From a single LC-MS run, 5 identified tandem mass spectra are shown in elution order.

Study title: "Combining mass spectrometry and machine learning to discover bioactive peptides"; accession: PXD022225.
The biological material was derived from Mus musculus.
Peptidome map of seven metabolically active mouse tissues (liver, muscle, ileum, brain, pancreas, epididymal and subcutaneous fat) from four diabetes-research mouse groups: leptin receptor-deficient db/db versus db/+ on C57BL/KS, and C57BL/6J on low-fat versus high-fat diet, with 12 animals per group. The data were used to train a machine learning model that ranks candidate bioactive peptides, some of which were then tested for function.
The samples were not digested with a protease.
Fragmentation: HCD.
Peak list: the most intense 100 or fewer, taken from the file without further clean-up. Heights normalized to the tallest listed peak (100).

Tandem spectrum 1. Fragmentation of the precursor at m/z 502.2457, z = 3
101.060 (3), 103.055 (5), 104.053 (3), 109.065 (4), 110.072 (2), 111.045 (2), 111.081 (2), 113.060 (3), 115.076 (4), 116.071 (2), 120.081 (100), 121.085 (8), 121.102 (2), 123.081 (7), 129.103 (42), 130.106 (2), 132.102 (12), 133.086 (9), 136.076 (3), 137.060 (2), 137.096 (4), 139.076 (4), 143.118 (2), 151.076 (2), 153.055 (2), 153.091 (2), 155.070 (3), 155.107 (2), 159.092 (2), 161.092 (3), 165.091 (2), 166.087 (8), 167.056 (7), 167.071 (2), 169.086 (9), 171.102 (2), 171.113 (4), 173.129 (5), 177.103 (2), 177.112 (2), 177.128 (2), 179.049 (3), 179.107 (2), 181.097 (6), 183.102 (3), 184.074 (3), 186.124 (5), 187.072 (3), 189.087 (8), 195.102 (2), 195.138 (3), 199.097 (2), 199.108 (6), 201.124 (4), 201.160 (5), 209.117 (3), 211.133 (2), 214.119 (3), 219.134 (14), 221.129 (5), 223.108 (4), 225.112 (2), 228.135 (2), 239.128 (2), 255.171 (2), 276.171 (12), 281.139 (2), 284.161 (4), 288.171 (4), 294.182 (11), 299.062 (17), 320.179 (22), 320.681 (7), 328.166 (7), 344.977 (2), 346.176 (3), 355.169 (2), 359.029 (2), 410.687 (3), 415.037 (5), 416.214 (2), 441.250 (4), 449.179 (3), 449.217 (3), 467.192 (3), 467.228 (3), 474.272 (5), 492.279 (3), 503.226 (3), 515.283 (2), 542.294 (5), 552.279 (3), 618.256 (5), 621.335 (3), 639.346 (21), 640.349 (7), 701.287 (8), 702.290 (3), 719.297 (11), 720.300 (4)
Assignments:
y(1) +F 166.087
y(2) +K 294.182
y(3) +F 441.250
y(3) 2+ 221.129
y(4) +T 542.294
y(5) +P 639.346
y(5) 2+ 320.179
b(2) +GK 186.124
b(6) 618.256
b(7) +T 719.297
y(2)-H2O 276.171
y(5)-H2O 621.335
b(7)-H2O 701.287
int TFP-H2O 328.166
int TFP 346.176
int PTFK 474.272
imm(M) 104.053
imm(F) 120.081
imm(F) iso1 121.085
y(5) 2+ iso1 320.681
y(5) iso1 640.349
b(7)-H2O iso1 702.290
b(7) iso1 720.300
Rank 1: GKGEMDTFPTFKF
Assignment confidence: 99%

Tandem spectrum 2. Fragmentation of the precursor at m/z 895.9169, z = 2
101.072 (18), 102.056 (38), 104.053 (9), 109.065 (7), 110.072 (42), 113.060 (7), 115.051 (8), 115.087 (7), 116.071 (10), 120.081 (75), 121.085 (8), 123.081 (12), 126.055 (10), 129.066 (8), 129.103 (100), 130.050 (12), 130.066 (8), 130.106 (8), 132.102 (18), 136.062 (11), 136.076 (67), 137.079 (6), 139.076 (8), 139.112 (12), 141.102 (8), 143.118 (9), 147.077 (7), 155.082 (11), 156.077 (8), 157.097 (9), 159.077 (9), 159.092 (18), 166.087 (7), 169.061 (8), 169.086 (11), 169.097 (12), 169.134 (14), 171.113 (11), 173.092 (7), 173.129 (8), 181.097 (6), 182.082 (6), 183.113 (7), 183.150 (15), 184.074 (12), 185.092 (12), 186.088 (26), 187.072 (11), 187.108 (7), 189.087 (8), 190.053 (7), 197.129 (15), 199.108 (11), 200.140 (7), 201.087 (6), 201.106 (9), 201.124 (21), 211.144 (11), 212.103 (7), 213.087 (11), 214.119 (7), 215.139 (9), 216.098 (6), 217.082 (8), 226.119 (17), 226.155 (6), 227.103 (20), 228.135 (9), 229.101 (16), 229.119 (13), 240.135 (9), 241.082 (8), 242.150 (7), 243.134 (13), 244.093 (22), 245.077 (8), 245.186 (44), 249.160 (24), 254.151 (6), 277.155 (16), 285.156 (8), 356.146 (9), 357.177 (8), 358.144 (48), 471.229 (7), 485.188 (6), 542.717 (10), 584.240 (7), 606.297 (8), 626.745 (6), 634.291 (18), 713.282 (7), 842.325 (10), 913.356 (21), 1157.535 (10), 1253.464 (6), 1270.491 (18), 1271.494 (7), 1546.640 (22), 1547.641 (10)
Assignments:
y(1) +L 132.102
y(2) +I 245.186
y(11) 1157.535
b(2) +LY 277.155
b(5) +PME 634.291
b(14) 1546.640
a(2) 249.160
a(5) 606.297
imm(E) 102.056
imm(M) 104.053
imm(Y) 136.076
imm(Y) iso1 137.079
b(14) iso1 1547.641
Rank 1: LYPMEPEEEANGGEIL
Assignment confidence: 90%

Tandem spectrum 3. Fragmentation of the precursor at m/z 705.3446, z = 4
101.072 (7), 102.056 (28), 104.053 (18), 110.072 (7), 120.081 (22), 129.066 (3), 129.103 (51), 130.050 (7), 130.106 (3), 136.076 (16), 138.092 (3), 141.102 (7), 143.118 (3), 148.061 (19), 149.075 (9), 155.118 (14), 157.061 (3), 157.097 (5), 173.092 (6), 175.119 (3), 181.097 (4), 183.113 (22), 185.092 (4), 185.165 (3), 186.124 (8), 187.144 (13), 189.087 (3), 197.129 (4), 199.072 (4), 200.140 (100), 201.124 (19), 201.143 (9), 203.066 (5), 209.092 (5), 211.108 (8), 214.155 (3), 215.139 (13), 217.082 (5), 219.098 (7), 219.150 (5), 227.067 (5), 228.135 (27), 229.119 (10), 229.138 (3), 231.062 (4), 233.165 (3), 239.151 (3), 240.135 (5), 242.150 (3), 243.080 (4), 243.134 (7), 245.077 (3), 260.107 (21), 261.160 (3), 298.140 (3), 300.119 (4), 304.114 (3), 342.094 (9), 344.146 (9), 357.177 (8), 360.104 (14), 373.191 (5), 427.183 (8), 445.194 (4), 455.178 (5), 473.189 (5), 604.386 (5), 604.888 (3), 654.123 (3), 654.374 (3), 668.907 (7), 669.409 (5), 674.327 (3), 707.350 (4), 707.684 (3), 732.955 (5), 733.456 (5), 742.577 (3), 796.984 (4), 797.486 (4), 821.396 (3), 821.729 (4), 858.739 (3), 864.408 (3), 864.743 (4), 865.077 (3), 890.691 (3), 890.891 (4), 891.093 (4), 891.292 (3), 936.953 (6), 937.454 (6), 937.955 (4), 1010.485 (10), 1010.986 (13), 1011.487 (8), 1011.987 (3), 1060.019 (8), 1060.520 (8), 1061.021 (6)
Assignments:
y(1) +E 148.061
y(2) +A 219.098
y(16) 2+ 936.953
y(17) 2+ +F 1010.485
y(18) 2+ +V 1060.019
y(21) 3+ +DDI 821.396
y(22) 3+ +E 864.408
b(2) +NL 228.135
b(3) +E 357.177
b(23) 3+ 891.093
y(1)-H2O 130.050
b(2)-NH3 211.108
b(4)-NH3 455.178
a(2) 200.140
int EDD-H2O 342.094
int DDI 344.146
int EDD 360.104
int LEDD 473.189
imm(Q) 101.072
imm(E) 102.056
imm(M) 104.053
imm(F) 120.081
a(2) iso1 201.143
b(2) iso1 229.138
y(21) 3+ iso1 821.729
y(22) 3+ iso1 864.743
y(22) 3+ iso2 865.077
y(16) 2+ iso1 937.454
y(16) 2+ iso2 937.955
y(17) 2+ iso1 1010.986
y(17) 2+ iso2 1011.487
y(17) 2+ iso3 1011.987
y(18) 2+ iso1 1060.520
y(18) 2+ iso2 1061.021
Rank 1: NLEDDIVFNTFRMGKAFQKEDTAE
Assignment confidence: 90%

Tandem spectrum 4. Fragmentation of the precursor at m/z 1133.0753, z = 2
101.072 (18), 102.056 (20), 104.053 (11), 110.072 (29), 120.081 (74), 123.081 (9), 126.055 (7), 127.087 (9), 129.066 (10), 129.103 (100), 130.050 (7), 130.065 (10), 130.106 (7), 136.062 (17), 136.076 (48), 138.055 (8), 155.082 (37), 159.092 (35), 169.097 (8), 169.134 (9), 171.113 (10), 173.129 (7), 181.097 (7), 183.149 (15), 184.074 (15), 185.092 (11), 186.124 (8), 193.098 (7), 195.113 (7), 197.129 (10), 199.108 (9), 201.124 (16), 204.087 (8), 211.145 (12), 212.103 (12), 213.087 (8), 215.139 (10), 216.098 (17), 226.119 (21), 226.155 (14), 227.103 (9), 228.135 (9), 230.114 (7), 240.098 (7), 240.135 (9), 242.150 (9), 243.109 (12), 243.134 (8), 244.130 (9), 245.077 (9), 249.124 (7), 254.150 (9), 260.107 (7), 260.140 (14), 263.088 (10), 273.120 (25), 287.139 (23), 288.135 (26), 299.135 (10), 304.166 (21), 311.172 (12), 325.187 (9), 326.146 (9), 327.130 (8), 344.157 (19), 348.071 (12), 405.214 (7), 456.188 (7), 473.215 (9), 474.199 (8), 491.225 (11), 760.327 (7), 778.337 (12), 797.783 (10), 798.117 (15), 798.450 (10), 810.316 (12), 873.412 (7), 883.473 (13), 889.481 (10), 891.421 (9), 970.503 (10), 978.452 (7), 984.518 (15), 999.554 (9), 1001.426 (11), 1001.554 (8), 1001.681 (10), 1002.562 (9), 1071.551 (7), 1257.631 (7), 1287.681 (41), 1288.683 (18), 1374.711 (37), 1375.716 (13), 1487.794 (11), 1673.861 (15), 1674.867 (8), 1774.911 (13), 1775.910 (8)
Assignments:
y(2) +WV 304.166
y(3) +T 405.214
y(8) 889.481
y(9) +I 1002.562
y(12) +PGM 1287.681
y(13) +S 1374.711
y(14) +I 1487.794
y(16) +GE 1673.861
y(17) +T 1774.911
b(2) +TN 216.098
b(3) +G 273.120
b(4) +A 344.157
b(5) +F 491.225
b(8) +TGE 778.337
b(9) +I 891.421
b(10) +S 978.452
b(4)-H2O 326.146
b(4)-NH3 327.130
b(5)-H2O 473.215
b(5)-NH3 474.199
b(8)-H2O 760.327
b(9)-H2O 873.412
int GAT-H2O 212.103
int GAT 230.114
int LGA 242.150
int NGA 243.109
imm(E) 102.056
imm(M) 104.053
imm(F) 120.081
imm(W) 159.092
y(12) iso1 1288.683
y(13) iso1 1375.716
y(16) iso1 1674.867
y(17) iso1 1775.910
Rank 1: TNGAFTGEISPGMIKDLGATWV
Assignment confidence: 99%

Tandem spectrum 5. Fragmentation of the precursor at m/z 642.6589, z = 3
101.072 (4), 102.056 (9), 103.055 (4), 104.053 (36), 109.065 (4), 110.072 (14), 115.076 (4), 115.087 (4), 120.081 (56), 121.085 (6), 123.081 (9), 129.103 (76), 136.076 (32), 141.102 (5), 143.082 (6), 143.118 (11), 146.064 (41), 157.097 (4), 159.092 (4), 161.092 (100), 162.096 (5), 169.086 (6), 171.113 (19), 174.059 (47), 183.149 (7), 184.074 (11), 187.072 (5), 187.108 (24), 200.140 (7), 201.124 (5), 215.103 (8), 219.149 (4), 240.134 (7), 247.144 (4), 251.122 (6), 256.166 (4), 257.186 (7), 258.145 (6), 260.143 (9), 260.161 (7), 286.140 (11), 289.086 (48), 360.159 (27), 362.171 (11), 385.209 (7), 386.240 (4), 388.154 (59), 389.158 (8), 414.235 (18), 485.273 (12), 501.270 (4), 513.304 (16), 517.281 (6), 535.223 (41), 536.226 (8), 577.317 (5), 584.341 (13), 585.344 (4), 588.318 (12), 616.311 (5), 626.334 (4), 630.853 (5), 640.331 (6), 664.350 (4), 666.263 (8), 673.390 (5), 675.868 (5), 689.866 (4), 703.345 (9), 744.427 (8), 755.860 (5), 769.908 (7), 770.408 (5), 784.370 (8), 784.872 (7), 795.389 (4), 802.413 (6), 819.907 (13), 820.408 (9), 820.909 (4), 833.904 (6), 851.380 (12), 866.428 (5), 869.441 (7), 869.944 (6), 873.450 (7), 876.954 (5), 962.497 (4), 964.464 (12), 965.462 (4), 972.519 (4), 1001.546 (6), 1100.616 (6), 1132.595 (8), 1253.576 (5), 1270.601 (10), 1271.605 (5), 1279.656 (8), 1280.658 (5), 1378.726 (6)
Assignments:
y(2) +AA 161.092
y(3) +V 260.161
y(7) 673.390
y(8) +A 744.427
y(10) +SM 962.497
y(12) +GL 1132.595
y(13) 2+ +K 630.853
y(15) 2+ +FM 769.908
y(17) 2+ +DV 876.954
b(1) +[+42.0106]-M 174.059
b(2) +D 289.086
b(3) +V 388.154
b(4) +F 535.223
b(5) +M 666.263
b(7) +KG 851.380
b(8) +L 964.464
b(11) +SMA 1253.576
b(13) 2+ +KE 755.860
b(14) 2+ +G 784.370
b(15) 2+ +V 833.904
y(2)-H2O 143.082
a(1) 146.064
a(3) 360.159
int GV-CO 129.103
int GL-CO 143.118
int GV 157.097
int GL 171.113
int EG 187.072
int DV-CO 187.108
int AK 200.140
int LS 201.124
int DV 215.103
int VF-CO 219.149
int KE-H2O 240.134
int VF 247.144
int GVV 256.166
int KE 258.145
int MK 260.143
int EGV 286.140
int DVF 362.171
int EGVV 385.209
int KGLS 386.240
int KEGV 414.235
imm(E) 102.056
imm(M) 104.053
imm(F) 120.081
imm(F) iso1 121.085
y(2) iso1 162.096
b(3) iso1 389.158
b(4) iso1 536.226
y(15) 2+ iso1 770.408
b(14) 2+ iso1 784.872
b(8) iso1 965.462
Rank 1: [+42.0106]-MDVFMKGLSMAKEGVVAA
Assignment confidence: 99%